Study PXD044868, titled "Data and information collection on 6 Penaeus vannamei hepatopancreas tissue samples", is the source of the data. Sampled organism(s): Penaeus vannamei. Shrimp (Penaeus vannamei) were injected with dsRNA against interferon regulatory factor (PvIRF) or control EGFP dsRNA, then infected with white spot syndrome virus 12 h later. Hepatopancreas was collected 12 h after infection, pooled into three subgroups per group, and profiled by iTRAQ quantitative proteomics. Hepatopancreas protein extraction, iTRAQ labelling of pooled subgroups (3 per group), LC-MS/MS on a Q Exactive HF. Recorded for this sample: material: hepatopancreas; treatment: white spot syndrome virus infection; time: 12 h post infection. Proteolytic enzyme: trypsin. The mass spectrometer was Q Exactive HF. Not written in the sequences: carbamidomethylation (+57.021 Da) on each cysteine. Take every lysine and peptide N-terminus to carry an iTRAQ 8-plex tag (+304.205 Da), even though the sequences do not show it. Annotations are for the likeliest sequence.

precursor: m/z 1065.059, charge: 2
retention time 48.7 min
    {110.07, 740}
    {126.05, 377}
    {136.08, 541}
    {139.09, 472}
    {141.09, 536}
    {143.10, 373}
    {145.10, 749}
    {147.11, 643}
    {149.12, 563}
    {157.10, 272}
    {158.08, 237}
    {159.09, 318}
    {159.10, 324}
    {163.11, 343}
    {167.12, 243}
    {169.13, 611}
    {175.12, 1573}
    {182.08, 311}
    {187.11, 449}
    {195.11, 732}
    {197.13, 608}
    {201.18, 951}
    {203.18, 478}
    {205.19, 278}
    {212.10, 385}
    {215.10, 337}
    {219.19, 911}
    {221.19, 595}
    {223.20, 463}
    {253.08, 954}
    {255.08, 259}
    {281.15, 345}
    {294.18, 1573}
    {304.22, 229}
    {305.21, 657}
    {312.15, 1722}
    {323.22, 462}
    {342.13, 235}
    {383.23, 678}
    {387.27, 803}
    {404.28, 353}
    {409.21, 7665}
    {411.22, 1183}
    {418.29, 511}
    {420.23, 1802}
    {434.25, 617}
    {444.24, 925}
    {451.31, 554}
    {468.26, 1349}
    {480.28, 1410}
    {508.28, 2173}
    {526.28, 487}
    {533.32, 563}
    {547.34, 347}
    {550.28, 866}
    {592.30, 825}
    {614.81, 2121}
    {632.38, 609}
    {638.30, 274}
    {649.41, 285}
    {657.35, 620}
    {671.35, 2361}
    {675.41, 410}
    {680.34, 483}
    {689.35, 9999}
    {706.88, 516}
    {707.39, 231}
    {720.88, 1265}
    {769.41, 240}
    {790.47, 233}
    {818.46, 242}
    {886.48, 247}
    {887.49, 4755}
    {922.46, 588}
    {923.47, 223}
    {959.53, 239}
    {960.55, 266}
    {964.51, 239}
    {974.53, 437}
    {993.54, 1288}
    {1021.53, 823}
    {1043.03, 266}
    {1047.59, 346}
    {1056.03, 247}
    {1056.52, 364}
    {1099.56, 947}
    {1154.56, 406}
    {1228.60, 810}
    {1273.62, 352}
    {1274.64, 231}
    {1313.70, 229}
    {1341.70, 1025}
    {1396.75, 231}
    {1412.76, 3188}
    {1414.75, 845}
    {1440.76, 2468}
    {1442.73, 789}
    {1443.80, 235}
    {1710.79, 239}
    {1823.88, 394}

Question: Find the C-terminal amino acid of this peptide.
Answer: It is tyrosine (Y).

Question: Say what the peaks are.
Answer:
182.08 y1 +Y
281.15 y2 +V
592.30 y5 +PVD
689.35 y6 +P
420.23 b1 +D
675.41 b3 +VR
887.49 b5 +PD
1099.56 b7 +PD
1228.60 b8 +E
614.81 b8^2
1341.70 b9 +L
671.35 b9^2
1440.76 b10 +V
720.88 b10^2
769.41 b11^2 +P
974.53 b15^2
1313.70 a9
1412.76 a10
294.18 VPP internal
312.15 PVD internal
342.13 PDE internal
409.21 PPVD internal
411.22 PVDV internal
508.28 PPVDV internal
136.08 imm. Y

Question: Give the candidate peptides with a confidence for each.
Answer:
  DVRPDPDELVPPVDVY, probability 99%

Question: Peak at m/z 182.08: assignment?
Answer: The peak at m/z 182.08 is the ion y1, which here means the last residue (Y), charge 1+.